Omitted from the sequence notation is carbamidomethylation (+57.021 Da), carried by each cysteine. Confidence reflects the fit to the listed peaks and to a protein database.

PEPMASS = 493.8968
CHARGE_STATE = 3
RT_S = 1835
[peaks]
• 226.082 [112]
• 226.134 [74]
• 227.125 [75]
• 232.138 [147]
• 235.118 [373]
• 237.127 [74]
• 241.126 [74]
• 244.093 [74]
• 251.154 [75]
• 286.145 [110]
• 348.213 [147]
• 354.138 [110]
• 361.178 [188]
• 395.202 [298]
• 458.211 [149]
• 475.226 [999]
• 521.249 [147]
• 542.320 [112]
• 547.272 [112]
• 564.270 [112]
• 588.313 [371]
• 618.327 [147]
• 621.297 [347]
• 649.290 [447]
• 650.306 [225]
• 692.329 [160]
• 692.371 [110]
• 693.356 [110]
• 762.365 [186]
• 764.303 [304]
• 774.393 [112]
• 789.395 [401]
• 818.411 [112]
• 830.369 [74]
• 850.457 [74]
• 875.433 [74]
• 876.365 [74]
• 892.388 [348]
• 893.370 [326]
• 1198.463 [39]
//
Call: REFSEDQLNEGR (probable, 90%)
Mods: none | Molecular formula: C60H94N20O24 | Calculated mass: 1478.6750 Da | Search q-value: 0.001 | Residues whose order the peaks leave open: R1-E5, D6-Q7, G11-R12
Assignments:
232.138: y2+
361.178: y3+
475.226: y4+
588.313: y5+
649.290: b5+
892.388: b7+
286.145: y5-NH3++
621.297: a5+

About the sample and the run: Species of origin: Oncorhynchus mykiss. Recorded for this sample: material: posterior intestinal mucosa; treatment: mock exposure (sterile tryptic soya broth); time: 3 days post exposure; extract: FASP tryptic digest. Cleavage enzyme: trypsin. The data come from TripleTOF 5600.